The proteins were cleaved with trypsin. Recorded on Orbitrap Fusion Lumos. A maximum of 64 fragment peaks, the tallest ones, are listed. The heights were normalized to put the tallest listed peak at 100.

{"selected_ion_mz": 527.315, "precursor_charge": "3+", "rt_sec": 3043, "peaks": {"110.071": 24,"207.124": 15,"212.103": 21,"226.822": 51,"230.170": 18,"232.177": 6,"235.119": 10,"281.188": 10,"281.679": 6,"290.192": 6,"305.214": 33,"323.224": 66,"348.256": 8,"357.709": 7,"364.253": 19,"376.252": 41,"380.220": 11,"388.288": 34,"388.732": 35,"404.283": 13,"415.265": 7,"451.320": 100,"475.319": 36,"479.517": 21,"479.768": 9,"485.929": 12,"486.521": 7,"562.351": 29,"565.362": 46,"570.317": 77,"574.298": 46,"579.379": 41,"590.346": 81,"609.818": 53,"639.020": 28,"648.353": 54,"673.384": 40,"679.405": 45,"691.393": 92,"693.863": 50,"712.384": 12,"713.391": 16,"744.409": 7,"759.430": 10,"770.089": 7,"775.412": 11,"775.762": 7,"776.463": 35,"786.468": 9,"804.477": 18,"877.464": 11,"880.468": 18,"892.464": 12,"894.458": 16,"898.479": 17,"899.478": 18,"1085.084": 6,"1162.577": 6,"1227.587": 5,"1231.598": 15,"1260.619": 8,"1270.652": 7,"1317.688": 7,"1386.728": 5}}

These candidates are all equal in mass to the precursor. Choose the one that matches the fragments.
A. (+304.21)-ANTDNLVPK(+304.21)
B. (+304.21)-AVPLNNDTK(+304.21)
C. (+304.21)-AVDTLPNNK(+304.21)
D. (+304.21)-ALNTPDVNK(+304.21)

Option C. b and y ions with a match: 2 for A, 3 for B, 10 for C and 3 for D.

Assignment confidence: very high
Peak annotations: 451.320 [y1] | 565.362 [y2] | 679.405 [y3] | 776.463 [y4] | 388.732 [y4++] | 376.252 [b1] | 475.319 [b2] | 590.346 [b3] | 691.393 [b4] | 804.477 [b5] | 759.430 [y4-NH3] | 380.220 [y4-NH3++] | 673.384 [b4-H2O] | 786.468 [b5-H2O] | 348.256 [a1] | 562.351 [a3] | 305.214 [tag ion]